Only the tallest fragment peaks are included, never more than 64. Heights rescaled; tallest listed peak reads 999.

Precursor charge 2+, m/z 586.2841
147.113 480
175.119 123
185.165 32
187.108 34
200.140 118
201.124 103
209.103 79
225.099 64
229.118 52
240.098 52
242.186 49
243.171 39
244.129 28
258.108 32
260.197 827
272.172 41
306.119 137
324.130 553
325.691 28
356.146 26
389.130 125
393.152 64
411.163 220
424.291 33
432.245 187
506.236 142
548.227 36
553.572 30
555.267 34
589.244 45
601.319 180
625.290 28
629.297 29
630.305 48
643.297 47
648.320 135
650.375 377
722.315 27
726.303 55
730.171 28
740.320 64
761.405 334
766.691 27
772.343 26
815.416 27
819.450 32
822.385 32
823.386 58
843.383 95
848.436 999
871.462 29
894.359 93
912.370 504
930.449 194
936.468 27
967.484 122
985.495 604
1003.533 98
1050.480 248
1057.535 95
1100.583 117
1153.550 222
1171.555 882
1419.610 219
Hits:
  DAHSLTDGDIK | high, 99%
PTMs: none
Calculated monoisotopic mass: 1170.5517 Da
Explained intensity: 70%
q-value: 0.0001
Precursor neutral mass: 1170.554 Da
Order not shown by the fragments: D1-A2, G8-D9
Matched peaks: y1 = 147.113 | y2 = 260.197 | y4 = 432.245 | y6 = 648.320 | y7 = 761.405 | y8 = 848.436 | y9 = 985.495 | b3 = 324.130 | b4 = 411.163 | b6 = 625.290 | b7 = 740.320 | b9 = 912.370 | y2-H2O = 242.186 | y2-NH3 = 243.171 | y6-H2O = 630.305 | y9-H2O = 967.484 | b3-H2O = 306.119 | b4-H2O = 393.152 | b5-H2O = 506.236 | b7-H2O = 722.315 | b9-H2O = 894.359 | precursor = 1171.555 | int SL = 201.124 | int AH = 209.103 | int HS = 225.099 | int DI = 229.118 | int TDGD = 389.130

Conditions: Sample organism: Mus musculus. Sample conditions: material: RNA pull-down eluate from differentiated neuronal cell lysate; extract: desthiobiotinylated RNA affinity purification. Digestion: trypsin. The instrument used was Q Exactive HF. Note that fragments of known charge are reported as if singly charged.